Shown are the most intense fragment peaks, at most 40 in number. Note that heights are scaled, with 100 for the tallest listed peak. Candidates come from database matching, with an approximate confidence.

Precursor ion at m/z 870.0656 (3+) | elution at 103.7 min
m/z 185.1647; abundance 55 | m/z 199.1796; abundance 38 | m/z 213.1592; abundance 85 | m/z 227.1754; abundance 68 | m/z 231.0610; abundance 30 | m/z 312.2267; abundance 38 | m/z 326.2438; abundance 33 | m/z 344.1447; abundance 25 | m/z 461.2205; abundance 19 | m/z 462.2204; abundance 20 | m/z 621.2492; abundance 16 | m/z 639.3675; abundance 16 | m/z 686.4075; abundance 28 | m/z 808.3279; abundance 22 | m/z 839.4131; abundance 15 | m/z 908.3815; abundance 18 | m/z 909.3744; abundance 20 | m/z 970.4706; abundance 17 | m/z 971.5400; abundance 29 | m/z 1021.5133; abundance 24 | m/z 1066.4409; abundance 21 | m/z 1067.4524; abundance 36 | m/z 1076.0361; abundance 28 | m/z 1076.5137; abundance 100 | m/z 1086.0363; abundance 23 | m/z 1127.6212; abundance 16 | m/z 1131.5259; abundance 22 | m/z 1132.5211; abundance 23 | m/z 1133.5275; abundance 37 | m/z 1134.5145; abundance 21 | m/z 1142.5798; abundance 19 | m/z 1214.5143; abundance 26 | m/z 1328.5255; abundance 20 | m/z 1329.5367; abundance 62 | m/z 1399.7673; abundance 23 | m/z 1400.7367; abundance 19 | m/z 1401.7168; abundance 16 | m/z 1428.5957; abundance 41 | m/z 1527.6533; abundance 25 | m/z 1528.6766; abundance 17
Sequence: DDLNPDC[+57.0215]LGHAGLVYEYTLGEEK, toss-up
Ions assigned:
231.0610	b(2)
344.1447	b(3)
462.2204	y(4)
839.4131	y(7)
1131.5259	y(9)
1132.5211	y(9) iso1

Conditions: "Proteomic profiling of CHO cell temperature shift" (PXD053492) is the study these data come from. This one is from Cricetulus griseus. Sample conditions: strain: CHO-K1 (monoclonal antibody producing); material: cells; medium: SFM-II; treatment: 37 °C (no shift). Peptides were produced with trypsin as the protease. MS2 spectra: HCD, acquired on Orbitrap Eclipse.